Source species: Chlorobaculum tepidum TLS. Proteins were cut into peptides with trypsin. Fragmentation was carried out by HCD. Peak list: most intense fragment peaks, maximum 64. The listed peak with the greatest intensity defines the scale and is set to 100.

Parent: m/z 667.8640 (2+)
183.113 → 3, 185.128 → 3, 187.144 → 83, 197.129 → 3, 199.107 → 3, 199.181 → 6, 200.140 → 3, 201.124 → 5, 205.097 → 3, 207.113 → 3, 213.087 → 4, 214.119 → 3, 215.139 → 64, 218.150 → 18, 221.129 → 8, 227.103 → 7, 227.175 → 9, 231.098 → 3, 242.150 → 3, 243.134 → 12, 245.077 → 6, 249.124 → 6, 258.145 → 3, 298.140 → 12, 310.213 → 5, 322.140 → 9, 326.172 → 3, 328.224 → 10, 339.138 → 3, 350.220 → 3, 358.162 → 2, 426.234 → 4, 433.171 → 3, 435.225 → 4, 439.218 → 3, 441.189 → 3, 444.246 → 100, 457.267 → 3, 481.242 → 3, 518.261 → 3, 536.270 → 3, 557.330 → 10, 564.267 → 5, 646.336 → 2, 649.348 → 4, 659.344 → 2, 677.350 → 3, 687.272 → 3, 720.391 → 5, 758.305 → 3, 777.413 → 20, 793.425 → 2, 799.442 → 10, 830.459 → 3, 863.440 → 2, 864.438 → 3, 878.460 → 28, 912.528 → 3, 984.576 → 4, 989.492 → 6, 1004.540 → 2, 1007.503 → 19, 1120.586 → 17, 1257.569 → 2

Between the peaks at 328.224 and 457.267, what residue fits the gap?
Observed 129.043, residue mass 129.043, matched to glutamate (E).

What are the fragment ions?
y2+ (218.150), y4+ (444.246), y5+ (557.330), y6+ (720.391), y7+ (777.413), y8+ (878.460), y9+ (1007.503), y10+ (1120.586), b2+ (215.139), b3+ (328.224), b4+ (457.267), y2-H2O+ (200.140), y2-NH3+ (201.124), y4-H2O+ (426.234), y9-H2O+ (989.492), b2-H2O+ (197.129), b3-H2O+ (310.213), a2+ (187.144), internal PE-CO (199.107), internal LL-CO (199.181), internal ET-H2O (213.087), internal PE (227.103), internal LL (227.175), internal ET (231.098), internal LE (243.134), internal PEA (298.140), internal TGY (322.140), internal TGYI (435.225)

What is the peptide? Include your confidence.
TLLETGYIPEAK [firm]